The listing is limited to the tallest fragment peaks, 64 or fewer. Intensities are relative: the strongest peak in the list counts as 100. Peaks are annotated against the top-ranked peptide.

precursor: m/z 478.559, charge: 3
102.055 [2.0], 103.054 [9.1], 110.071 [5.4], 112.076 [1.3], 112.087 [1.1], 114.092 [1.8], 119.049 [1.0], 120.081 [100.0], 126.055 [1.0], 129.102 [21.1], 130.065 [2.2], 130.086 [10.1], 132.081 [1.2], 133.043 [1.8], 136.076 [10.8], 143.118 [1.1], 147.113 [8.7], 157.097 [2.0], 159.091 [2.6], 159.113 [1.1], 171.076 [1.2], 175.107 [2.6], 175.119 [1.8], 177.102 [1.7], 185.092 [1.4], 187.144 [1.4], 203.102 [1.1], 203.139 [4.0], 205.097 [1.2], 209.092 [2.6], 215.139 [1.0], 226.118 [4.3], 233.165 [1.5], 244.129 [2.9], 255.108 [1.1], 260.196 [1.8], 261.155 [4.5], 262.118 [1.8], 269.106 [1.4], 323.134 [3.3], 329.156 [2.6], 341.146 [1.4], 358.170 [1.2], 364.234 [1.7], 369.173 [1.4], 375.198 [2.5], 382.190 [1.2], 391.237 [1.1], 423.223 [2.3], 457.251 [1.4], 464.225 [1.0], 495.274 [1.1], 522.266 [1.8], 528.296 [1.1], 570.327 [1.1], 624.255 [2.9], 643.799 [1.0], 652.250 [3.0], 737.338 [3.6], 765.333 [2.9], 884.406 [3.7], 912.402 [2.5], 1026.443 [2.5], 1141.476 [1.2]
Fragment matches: {"147.11": "y1", "261.16": "y2", "375.20": "y3", "522.27": "y4", "643.80": "y10²⁺", "205.10": "b2", "912.40": "b7", "129.10": "y1-H2O", "130.09": "y1-NH3", "244.13": "y2-NH3", "358.17": "y3-NH3", "177.10": "a2", "884.41": "a7", "262.12": "int FN", "329.16": "int GDR", "112.09": "immonium R-NH3", "120.08": "immonium F", "133.04": "immonium C(cam)", "136.08": "immonium Y"}
Leading candidate: FGDRYC[Carbamidomethyl]LFNNK, probability 0.99
PTMs: carbamidomethylation on C6 | Elemental formula: C64H92N18O18S | Monoisotopic mass: 1432.6558 Da | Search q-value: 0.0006 | Measured neutral mass: 1432.655 Da | Cleavage: one end was not made by the enzyme

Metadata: Sampled organism(s): Equus caballus. Recorded for this sample: material: synovial fluid; extract: ProteoMiner depleted. Peptides were generated by digestion with trypsin. Instrument used: Q Exactive.